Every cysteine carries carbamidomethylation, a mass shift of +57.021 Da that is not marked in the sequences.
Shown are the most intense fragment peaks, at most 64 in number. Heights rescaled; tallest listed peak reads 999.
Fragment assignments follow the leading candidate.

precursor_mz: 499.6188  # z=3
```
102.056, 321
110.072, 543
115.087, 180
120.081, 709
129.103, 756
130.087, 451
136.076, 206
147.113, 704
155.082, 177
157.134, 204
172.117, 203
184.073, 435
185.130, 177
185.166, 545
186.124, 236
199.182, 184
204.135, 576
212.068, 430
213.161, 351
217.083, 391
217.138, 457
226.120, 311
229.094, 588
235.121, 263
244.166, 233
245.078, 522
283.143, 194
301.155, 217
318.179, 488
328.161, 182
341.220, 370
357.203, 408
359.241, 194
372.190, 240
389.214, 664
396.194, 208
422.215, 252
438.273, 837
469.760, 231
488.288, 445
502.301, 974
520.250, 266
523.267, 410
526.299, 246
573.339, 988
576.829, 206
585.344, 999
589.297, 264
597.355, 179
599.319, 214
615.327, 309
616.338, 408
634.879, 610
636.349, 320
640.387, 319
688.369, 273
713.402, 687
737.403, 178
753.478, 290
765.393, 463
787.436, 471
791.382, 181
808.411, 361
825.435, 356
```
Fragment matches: 147.113 y(1); 204.135 y(2); 318.179 y(3); 389.214 y(4); 502.301 y(5); 573.339 y(6); 585.344 y(12)^2; 634.879 y(13)^2; 229.094 b(2); 328.161 b(3); 825.435 b(8); 129.103 y(1)-18; 130.087 y(1)-17; 186.124 y(2)-18; 301.155 y(3)-17; 372.190 y(4)-17; 576.829 y(12)-17^2; 212.068 b(2)-17; 808.411 b(8)-17
Assignment: NNVGRGINVALANGK - confident, 99%
Modified residues: none
Formula: C62H109N23O20
Monoisotopic mass: 1495.8219 Da
Precursor mass error: +8.4 ppm
Share of listed intensity explained: 40%
Source protein: Protein FAM3C (FAM3C, Q92520)
Residues: 98-112

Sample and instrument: organism=Homo sapiens. Experimental condition: method: Q Exactive, LC-MS/MS. The digest was prepared with trypsin. Tandem mass spectra were obtained by HCD.